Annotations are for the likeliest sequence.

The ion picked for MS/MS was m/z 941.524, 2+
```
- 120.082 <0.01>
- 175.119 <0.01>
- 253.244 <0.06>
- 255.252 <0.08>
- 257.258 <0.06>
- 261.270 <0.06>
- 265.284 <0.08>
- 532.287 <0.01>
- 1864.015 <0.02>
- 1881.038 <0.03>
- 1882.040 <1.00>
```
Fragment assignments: {"immonium F": 120.082, "y1": 175.119, "y4": 532.287, "precursor": 1882.040}
Candidates: {"(tmtpro)-LTEFQTNLVPYPR": "60%", "none of these": "40%"}
Measured neutral mass: 1881.033 Da

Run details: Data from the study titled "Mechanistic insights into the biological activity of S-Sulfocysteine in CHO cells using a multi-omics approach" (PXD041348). Derived from Cricetulus griseus. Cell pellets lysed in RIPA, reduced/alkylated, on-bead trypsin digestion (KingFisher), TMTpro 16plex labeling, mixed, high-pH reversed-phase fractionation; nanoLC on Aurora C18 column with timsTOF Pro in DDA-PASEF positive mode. Conditions of this sample: run type: fraction series; strain: CHO-K1 GS; material: cells; extract: tryptic peptides, high pH reversed-phase fraction; fraction: fraction 3. The proteins were cleaved with trypsin. Spectra from timsTOF Pro.